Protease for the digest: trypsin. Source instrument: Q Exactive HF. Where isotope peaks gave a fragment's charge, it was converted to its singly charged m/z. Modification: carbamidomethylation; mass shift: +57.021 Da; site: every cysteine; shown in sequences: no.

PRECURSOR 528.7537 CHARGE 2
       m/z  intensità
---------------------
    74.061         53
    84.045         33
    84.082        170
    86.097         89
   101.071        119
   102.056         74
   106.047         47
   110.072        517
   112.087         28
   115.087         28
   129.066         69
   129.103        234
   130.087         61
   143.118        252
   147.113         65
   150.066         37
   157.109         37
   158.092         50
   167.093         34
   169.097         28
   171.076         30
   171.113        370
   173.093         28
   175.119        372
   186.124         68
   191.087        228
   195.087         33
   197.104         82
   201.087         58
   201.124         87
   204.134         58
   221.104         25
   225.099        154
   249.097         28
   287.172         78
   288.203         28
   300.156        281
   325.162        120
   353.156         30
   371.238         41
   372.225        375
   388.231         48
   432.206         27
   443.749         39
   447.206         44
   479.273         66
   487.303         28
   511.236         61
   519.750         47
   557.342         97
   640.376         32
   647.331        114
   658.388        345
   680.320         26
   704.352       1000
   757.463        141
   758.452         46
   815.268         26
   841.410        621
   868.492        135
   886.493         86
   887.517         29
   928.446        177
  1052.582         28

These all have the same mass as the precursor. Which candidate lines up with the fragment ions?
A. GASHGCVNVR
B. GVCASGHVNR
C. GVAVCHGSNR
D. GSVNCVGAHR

Pick A, GASHGCVNVR. Per candidate, the matched b and y ions number 9 for A, 2 for B, 1 for C and 1 for D.

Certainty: very high
Ion assignments:
a_2	101.071
imm H	110.072
imm R-NH3	112.087
b_2	129.066
y_1-H2O	157.109
y_1-NH3	158.092
int(HG-CO)	167.093
y_1	175.119
int(HG)	195.087
int(SH-CO)	197.104
int(SH)	225.099
a_4	325.162
b_4	353.156
y_3	388.231
y_4	487.303
prec-H2O(2+)	519.750
y_5	647.331
y_6	704.352
y_7	841.410
y_8	928.446